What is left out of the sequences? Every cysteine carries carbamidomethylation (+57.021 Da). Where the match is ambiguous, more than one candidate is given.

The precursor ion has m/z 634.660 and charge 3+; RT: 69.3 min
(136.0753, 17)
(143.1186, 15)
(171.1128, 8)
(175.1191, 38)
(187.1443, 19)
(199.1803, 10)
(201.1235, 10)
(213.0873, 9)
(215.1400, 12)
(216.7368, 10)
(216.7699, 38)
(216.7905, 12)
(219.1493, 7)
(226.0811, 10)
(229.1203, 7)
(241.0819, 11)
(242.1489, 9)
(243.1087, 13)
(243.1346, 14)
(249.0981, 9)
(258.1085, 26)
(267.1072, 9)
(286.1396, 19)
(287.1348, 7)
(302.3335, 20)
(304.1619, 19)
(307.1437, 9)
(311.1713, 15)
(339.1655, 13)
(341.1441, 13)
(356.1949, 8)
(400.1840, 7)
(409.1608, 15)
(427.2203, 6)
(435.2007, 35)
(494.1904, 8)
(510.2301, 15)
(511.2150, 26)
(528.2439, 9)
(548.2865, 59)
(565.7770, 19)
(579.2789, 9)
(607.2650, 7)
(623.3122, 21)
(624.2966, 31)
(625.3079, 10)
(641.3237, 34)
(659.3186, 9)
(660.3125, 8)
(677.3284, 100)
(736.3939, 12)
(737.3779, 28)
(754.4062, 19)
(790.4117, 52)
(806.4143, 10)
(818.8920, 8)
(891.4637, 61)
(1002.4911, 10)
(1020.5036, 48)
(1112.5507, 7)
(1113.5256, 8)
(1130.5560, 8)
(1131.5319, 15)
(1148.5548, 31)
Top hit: QNLGDLIQETLELMER (prob. 99%)
Monoisotopic mass: 1900.9564 Da; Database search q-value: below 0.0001; Source protein: Parkin co-regulated/ E04F6.2 like protein (QR46_1680, A0A132NW45); Residues: 201-216; Organism: Giardia duodenalis; Residues whose order the peaks leave open: Q1-N2, G4-D5
Peak annotations:
175.12,y1
304.16,y2
435.20,y3
548.29,y4
677.33,y5
339.17,y5^2+
790.41,y6
891.46,y7
1020.50,y8
1148.55,y9
243.11,b2
356.19,b3
528.24,b5
641.32,b6
754.41,b7
1112.55,b10
287.13,y2-NH3
659.32,y5-H2O
660.31,y5-NH3
1002.49,y8-H2O
1130.56,y9-H2O
1131.53,y9-NH3
565.78,y9-H2O^2+
226.08,b2-NH3
510.23,b5-H2O
511.22,b5-NH3
623.31,b6-H2O
624.30,b6-NH3
736.39,b7-H2O
737.38,b7-NH3
143.12,int(LG-CO)
171.11,int(LG)
187.14,int(TL-CO)
201.12,int(DL-CO)
215.14,int(TL)
229.12,int(DL)
242.15,int(IQ)
243.13,int(LE)
258.11,int(QE)
286.14,int(LGD)
400.18,int(NLGD)

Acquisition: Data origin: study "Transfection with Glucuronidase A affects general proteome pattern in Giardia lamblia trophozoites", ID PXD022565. Sample origin: Giardia duodenalis assemblage B. Recorded for this sample: strain: WBC6; material: trophozoites; genotype: wild type (untransfected); medium: modified TYI-S-33. The enzyme used for digestion was trypsin. Note that the data were acquired on Q Exactive HF with HCD fragmentation.